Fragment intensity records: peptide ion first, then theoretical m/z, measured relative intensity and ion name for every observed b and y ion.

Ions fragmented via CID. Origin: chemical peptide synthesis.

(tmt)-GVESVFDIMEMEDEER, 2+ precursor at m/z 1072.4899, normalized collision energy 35
304.162 20 y2
386.260 60 b2
433.204 170 y3
515.303 190 b3
548.231 90 y4
602.335 180 b4
677.274 30 y5
701.403 180 b5
808.314 220 y6
848.472 130 b6
929.398 10 y15++
937.357 130 y7
963.498 999 b7
1076.583 80 b8
1181.481 719 y9
1207.623 120 b9
1296.508 160 y10
1336.666 180 b10
1443.577 260 y11
1467.706 50 b11
1542.645 60 y12
1596.749 70 b12
1629.677 140 y13
1711.776 150 b13
1758.720 60 y14
1840.818 60 b14
1857.788 20 y15
1969.861 50 b15

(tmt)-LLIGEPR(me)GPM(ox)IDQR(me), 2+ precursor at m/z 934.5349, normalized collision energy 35
317.193 729 y2
343.254 50 b1
456.338 60 b2
545.304 20 y4
557.295 60 y9++
569.422 80 b3
626.444 40 b4
650.327 10 y11++
662.386 10 b10++
718.928 20 b11++
755.486 609 b5
763.411 10 y13++
776.442 60 b12++
789.392 20 y6
840.471 40 b13++
846.414 70 y7
852.539 30 b6
1022.656 70 b7
1079.677 30 b8
1113.583 260 y9
1323.766 10 b10
1551.877 999 b12
1679.935 30 b13

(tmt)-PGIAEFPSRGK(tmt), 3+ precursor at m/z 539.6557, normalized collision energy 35
376.276 20 y1
384.244 20 b2
387.245 30 y5++
433.297 70 y2
460.779 999 y6++
497.328 40 b3
525.301 10 y7++
560.819 40 y8++
568.366 50 b4
592.835 30 b9++
617.361 20 y9++
645.872 40 y10++
697.408 350 b5
773.483 10 y5
844.477 50 b6
920.552 10 y6